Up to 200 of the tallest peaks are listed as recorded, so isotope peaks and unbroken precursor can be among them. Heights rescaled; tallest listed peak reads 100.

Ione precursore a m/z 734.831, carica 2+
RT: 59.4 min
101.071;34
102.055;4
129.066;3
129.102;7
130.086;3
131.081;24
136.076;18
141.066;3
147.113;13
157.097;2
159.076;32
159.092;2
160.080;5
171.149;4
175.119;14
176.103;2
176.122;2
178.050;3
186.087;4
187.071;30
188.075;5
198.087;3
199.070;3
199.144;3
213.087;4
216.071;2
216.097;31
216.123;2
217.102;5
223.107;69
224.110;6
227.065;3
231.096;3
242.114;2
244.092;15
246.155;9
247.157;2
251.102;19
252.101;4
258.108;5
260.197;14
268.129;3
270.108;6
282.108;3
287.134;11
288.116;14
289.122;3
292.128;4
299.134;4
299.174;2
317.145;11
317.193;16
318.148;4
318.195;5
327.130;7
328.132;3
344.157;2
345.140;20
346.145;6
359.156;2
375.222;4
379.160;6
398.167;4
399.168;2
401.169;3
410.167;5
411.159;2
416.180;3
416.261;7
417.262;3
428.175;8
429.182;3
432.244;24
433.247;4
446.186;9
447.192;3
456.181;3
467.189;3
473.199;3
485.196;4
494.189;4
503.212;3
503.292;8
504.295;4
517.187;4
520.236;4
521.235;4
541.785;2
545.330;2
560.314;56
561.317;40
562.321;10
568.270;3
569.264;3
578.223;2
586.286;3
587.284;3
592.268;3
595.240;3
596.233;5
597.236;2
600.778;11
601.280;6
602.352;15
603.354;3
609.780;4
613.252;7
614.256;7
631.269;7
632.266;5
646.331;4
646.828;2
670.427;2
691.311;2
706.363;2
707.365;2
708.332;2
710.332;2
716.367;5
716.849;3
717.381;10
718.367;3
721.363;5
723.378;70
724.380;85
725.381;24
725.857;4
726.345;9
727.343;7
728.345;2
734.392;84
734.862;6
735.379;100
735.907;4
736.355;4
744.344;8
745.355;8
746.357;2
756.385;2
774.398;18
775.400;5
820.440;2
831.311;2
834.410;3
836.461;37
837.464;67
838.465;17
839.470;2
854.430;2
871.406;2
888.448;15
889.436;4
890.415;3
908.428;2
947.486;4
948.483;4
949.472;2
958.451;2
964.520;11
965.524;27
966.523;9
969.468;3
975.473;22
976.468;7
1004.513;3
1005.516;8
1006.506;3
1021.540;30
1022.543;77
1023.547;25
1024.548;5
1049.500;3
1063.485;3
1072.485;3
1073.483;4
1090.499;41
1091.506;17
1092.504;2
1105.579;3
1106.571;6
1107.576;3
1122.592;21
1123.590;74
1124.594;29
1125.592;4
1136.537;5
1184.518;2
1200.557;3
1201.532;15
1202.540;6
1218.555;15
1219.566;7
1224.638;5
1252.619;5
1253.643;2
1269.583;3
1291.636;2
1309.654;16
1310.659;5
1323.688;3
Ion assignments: 147.11 -> y1 | 260.20 -> y2 | 375.22 -> y3 | 432.24 -> y4 | 545.33 -> y5 | 602.35 -> y6 | 717.38 -> y7 | 774.40 -> y8 | 888.45 -> y9 | 975.47 -> y10 | 1090.50 -> y11 | 1218.56 -> y12 | 609.78 -> y12^2 | 691.31 -> y13^2 | 251.10 -> b2 | 379.16 -> b3 | 494.19 -> b4 | 129.10 -> y1-H2O | 130.09 -> y1-NH3 | 756.39 -> y8-H2O | 871.41 -> y9-NH3 | 958.45 -> y10-NH3 | 1072.49 -> y11-H2O | 1073.48 -> y11-NH3 | 1200.56 -> y12-H2O | 1201.53 -> y12-NH3 | 600.78 -> y12-H2O^2 | 223.11 -> a2 | 101.07 -> imm. Q | 136.08 -> imm. Y | 224.11 -> a2 13C | 433.25 -> y4 13C | 601.28 -> y12-H2O^2 13C | 603.35 -> y6 13C | 775.40 -> y8 13C | 1091.51 -> y11 13C | 1092.50 -> y11 13C2 | 1202.54 -> y12-NH3 13C | 1219.57 -> y12 13C
Peptide: SYQDSNGDGIGDLK
Conf.: 0.99
Modified residues: none; Intensity explained: 22%; Bonds covered: 13 of 13

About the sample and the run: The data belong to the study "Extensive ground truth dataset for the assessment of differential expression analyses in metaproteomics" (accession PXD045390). The proteins had been digested by trypsin. Acquisition details: instrument Orbitrap Exploris 480, fragmentation HCD.